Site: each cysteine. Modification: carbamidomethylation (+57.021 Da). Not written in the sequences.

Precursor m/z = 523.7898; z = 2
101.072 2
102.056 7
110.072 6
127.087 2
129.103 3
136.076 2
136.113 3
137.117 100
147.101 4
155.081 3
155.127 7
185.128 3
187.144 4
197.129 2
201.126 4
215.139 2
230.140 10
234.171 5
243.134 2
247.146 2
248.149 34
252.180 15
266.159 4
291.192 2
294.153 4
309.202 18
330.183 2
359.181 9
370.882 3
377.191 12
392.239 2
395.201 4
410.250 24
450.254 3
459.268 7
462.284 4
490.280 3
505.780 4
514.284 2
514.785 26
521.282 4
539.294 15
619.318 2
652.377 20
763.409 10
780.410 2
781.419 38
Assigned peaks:
y1 +K(+8.01): 155.127
y2 +P: 252.180
y3 +G: 309.202
y4 +T: 410.250
y5 +E: 539.294
y6 +L: 652.377
y7 +E: 781.419
y8(2+) +K(+8.01): 459.268
b2 +EK(+8.01): 266.159
b3 +E: 395.201
y1-H2O: 137.117
y2-H2O: 234.171
y3-H2O: 291.192
y4-H2O: 392.239
y5-H2O: 521.282
y7-H2O: 763.409
b2-H2O: 248.149
b3-H2O: 377.191
b4-H2O: 490.280
b5-H2O: 619.318
a1: 102.056
precursor-H2O(2+): 514.785
int GP-CO: 127.087
int GP: 155.081
int EL-CO: 215.139
int EL: 243.134
Rank 1: EK(+8.01)ELETGPK(+8.01) 99%
PTMs: a heavy SILAC label on K2 and a heavy SILAC label on K9
Calculated monoisotopic mass: 1045.5626 Da
Precursor mass error: +2.3 ppm
Explained intensity: 83%
Cleavages seen: 8 of 8
Protein: Src substrate cortactin (CTTN, Q14247)
Measured neutral mass: 1045.565 Da
Order not shown by the fragments: none

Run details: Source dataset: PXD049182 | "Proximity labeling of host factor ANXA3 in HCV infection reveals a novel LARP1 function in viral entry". Sample conditions: organism: Homo sapiens; hepatitis C virus; strain: Huh7.5; material: cell lysate streptavidin pull-down; extract: biotinylated proteins, streptavidin enrichment, in-gel trypsin digest. Digestion: trypsin. Fragmentation was carried out by HCD, with Q Exactive as the instrument.